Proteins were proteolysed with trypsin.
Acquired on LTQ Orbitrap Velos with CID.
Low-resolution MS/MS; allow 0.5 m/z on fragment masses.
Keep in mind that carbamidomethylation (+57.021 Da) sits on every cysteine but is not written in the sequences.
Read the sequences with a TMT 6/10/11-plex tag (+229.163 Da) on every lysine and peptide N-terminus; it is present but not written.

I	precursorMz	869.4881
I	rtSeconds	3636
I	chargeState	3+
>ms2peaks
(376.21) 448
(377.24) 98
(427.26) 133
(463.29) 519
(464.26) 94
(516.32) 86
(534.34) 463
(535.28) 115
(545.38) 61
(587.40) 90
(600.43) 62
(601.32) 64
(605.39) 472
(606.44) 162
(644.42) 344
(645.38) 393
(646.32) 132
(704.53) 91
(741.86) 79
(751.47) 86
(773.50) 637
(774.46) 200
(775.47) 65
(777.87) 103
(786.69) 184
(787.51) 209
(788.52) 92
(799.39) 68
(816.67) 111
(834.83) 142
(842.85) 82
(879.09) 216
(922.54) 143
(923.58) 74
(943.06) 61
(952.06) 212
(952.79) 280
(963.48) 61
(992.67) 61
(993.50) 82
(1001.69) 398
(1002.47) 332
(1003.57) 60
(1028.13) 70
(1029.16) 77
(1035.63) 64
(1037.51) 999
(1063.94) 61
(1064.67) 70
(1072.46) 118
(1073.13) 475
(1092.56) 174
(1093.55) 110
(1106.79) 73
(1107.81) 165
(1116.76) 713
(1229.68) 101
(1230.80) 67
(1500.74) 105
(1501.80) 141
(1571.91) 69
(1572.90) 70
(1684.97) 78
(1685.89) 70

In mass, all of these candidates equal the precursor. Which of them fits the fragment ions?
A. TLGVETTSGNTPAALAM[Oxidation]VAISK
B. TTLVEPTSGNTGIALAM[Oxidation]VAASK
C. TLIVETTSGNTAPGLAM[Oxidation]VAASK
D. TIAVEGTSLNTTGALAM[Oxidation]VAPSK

Option B, TTLVEPTSGNTGIALAM[Oxidation]VAASK.

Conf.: near certain
Peak annotations: 1037.51 -> b19++; 773.50 -> b5; 463.29 -> y2; 605.39 -> y4; 534.34 -> y3; 376.21 -> y1; 1001.69 -> b18++; 644.42 -> b4; 952.06 -> b17++; 774.46 -> b5 13C; 786.69 -> b14++; 606.44 -> y4 13C; 922.54 -> y7; 1072.46 -> b20++; 535.28 -> y3 13C; 1500.74 -> b13; 1229.68 -> b10; 377.24 -> y1 13C; 464.26 -> y2 13C; 704.53 -> y5; 587.40 -> y4-H2O; 516.32 -> y3-H2O; 842.85 -> b15++; 741.86 -> b13-H2O++; 1684.97 -> b15; 923.58 -> y7 13C; 1106.79 -> y9; 1572.90 -> b14 13C; 1028.13 -> b19-H2O++; 1685.89 -> b15 13C; 1571.91 -> b14; 1230.80 -> b10 13C; 1035.63 -> y8; 943.06 -> b17-H2O++; 545.38 -> b3; 992.67 -> b18-H2O++